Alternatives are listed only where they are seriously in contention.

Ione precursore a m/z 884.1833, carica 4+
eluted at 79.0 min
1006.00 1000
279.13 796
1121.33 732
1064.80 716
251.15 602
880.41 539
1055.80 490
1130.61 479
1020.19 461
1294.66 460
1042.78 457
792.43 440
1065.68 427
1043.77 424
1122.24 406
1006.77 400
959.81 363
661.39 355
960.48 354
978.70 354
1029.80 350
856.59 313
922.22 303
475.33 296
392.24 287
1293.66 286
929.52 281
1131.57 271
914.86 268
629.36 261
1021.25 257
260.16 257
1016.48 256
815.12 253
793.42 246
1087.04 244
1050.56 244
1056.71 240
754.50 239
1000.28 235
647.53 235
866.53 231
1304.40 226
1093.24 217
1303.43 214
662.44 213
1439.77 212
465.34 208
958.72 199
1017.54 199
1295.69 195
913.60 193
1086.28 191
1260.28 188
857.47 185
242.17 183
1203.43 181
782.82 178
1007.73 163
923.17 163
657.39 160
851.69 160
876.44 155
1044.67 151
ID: MFLQHGC[Carbamidomethyl]NEILRPDMLTALYNSHMWSQIK
P(correct): 99%
Monoisotopic mass: 3532.6876 Da
Mass error: +4.7 ppm
Bond coverage: 15 of 28
Organism: Homo sapiens
Neutral mass: 3532.704 Da
Interpreted peaks: 242.17 = y2-18 | 251.15 = a2 | 260.16 = y2 | 279.13 = b2 | 392.24 = b3 | 465.34 = y7^2 | 475.33 = y4 | 629.36 = a5 | 647.53 = y10^2 | 657.39 = b5 | 661.39 = y5 | 792.43 = y6 | 793.42 = y6+i | 856.59 = b14^2 | 914.86 = b23^3 | 922.22 = b15^2 | 929.52 = y7 | 958.72 = b24^3 | 959.81 = y24^3 | 978.70 = b16^2 | 1016.48 = y8 | 1017.54 = y8+i | 1064.80 = b18^2 | 1087.04 = y18-18^2 | 1121.33 = b19^2 | 1130.61 = y9 | 1131.57 = y9+i | 1293.66 = y10 | 1303.43 = b22^2

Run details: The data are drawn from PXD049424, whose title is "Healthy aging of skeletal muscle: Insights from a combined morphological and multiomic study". The sample derives from Homo sapiens. Experimental condition: material: skeletal muscle biopsy; clinical group: healthy (no neuromuscular disorder); extract: whole tissue protein lysate, tryptic digest. The sample was digested using trypsin. Instrument and fragmentation method: Orbitrap Fusion Lumos, HCD. Low-resolution MS/MS; allow 0.5 m/z on fragment masses.